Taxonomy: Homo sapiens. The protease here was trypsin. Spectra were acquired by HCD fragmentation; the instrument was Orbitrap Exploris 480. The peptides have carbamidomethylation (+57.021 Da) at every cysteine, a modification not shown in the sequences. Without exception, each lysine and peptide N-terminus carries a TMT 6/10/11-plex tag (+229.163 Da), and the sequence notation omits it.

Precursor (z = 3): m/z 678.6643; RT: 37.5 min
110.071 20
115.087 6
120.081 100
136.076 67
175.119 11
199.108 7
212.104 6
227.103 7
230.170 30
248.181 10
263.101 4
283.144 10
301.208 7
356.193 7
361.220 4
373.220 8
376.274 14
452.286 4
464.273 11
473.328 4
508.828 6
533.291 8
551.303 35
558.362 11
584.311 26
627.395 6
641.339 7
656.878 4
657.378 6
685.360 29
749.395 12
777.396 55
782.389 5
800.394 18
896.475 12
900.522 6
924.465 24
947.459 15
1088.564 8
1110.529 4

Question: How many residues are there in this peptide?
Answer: Length: 15 residues.

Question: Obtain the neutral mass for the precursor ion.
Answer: That works out to 2032.971 Da: (m/z − 1.00728) × 3.

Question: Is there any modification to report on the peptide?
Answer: No, there is none to report.

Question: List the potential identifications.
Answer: AYSPEFYFDTPNPTR, 99%

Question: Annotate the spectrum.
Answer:
120.081	immonium F
136.076	immonium Y
175.119	y1
199.108	internal TP
212.104	internal PN
227.103	internal PE
230.170	tag ion
263.101	internal FD
301.208	b1
356.193	y3-NH3
373.220	y3
464.273	b2
533.291	b3-H2O
551.303	b3
584.311	y5
685.360	y6
777.396	b5
782.389	y7-H2O
800.394	y7
896.475	a6
924.465	b6
947.459	y8
1110.529	y9

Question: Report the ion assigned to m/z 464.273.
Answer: For m/z 464.273, the assignment is b2: the first 2 residues (AY), charge 1+.